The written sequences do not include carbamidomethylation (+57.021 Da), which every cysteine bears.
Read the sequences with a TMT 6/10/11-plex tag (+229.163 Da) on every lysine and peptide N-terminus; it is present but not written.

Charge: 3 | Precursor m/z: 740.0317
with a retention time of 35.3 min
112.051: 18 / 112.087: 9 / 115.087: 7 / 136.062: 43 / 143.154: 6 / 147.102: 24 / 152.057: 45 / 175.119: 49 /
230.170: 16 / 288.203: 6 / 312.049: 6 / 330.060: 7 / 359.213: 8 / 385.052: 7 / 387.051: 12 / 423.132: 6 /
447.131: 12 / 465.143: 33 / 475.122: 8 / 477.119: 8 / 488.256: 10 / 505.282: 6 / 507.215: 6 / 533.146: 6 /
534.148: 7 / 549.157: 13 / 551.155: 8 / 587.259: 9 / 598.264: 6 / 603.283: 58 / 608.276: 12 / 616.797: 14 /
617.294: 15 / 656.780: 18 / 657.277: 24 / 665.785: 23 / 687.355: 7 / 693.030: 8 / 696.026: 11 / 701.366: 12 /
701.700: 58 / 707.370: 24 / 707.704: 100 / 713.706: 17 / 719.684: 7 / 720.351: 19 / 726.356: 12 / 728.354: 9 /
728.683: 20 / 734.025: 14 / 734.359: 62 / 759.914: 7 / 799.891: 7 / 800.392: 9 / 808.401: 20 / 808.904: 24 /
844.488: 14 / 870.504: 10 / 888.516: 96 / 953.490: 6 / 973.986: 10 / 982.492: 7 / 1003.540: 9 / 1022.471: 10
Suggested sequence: EEDGRY[Phospho]RDPTTVTTLR
Posterior probability: 90%
Molecular formula: C87[13C]4H150N26[15N]O35P; Monoisotopic mass: 2217.0630 Da; Precursor mass error: +4.6 ppm; Bond coverage: 7 of 15; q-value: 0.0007; Source protein: Serine/threonine-protein phosphatase 2A 55 kDa regulatory subunit B alpha isoform (PPP2R2A, P63151); Protein positions: 138-153; Organism: Homo sapiens; Precursor neutral mass: 2217.073 Da
Explained peaks:
112.051: 18 "none" / 112.087: 9 "immonium R-NH3" / 115.087: 7 "none" / 136.062: 43 "none" / 143.154: 6 "none" / 147.102: 24 "none" / 152.057: 45 "none" / 175.119: 49 "y1" /
230.170: 16 "whole tag" / 288.203: 6 "y2" / 312.049: 6 "none" / 330.060: 7 "none" / 359.213: 8 "b1" / 385.052: 7 "none" / 387.051: 12 "none" / 423.132: 6 "none" /
447.131: 12 "none" / 465.143: 33 "none" / 475.122: 8 "none" / 477.119: 8 "none" / 488.256: 10 "b2" / 505.282: 6 "none" / 507.215: 6 "none" / 533.146: 6 "none" /
534.148: 7 "none" / 549.157: 13 "none" / 551.155: 8 "none" / 587.259: 9 "none" / 598.264: 6 "none" / 603.283: 58 "b3" / 608.276: 12 "b7 2+" / 616.797: 14 "none" /
617.294: 15 "none" / 656.780: 18 "b8-H2O 2+" / 657.277: 24 "b8-NH3 2+" / 665.785: 23 "b8 2+" / 687.355: 7 "none" / 693.030: 8 "none" / 696.026: 11 "none" / 701.366: 12 "none" /
701.700: 58 "none" / 707.370: 24 "precursor-H3PO4 3+" / 707.704: 100 "none" / 713.706: 17 "none" / 719.684: 7 "none" / 720.351: 19 "none" / 726.356: 12 "none" / 728.354: 9 "none" /
728.683: 20 "none" / 734.025: 14 "precursor-H2O 3+" / 734.359: 62 "precursor-NH3 3+" / 759.914: 7 "none" / 799.891: 7 "y13-NH3 2+" / 800.392: 9 "y13-NH3 2+ M+1" / 808.401: 20 "y13 2+" / 808.904: 24 "y13 2+ M+1" /
844.488: 14 "none" / 870.504: 10 "y8-H2O" / 888.516: 96 "y8" / 953.490: 6 "none" / 973.986: 10 "none" / 982.492: 7 "none" / 1003.540: 9 "y9" / 1022.471: 10 "none"

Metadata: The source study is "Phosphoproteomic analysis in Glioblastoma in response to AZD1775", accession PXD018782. The specimen is from Homo sapiens. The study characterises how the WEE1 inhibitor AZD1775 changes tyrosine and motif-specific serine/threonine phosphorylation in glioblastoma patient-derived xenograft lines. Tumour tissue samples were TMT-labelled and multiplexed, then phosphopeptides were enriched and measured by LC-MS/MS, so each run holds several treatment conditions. The sample: strain: patient-derived xenograft line GBM22; material: glioblastoma xenograft tumour tissue; health: glioblastoma; method: TMT6plex labelling. Digestion: trypsin. Fragmented using HCD.